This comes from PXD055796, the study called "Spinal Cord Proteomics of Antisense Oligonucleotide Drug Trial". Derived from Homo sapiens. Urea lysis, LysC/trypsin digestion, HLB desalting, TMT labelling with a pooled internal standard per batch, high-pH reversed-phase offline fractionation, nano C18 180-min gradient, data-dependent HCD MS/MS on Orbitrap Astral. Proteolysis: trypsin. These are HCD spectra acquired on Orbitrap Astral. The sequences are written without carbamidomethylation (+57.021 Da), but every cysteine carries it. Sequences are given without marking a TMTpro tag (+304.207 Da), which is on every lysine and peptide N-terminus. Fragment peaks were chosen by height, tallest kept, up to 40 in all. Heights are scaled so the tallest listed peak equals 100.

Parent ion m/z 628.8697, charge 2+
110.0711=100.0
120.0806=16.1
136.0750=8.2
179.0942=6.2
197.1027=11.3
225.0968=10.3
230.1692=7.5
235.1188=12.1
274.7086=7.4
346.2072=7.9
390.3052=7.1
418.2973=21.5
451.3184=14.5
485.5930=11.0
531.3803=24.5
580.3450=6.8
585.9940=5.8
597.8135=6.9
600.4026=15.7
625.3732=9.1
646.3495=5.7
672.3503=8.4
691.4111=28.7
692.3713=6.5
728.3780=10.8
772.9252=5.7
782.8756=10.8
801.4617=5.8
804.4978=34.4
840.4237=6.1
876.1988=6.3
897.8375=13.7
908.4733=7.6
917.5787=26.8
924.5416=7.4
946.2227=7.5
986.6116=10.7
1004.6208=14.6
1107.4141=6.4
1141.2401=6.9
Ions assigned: imm. H 110.07; b4 804.50; b3 691.41; b5 917.58; b2 531.38; b1 418.30; y2-H2O 235.12; int(SH-CO) 197.10; int(SH) 225.10; a1 390.31
Possible sequences: {"IICILSHP": "firm"}
Theoretical neutral mass: 1255.7283 Da | Precursor error: -2.8 ppm | From protein: Rab GDP dissociation inhibitor alpha (GDI1, P31150) | Residues: 300-307 | Species: Homo sapiens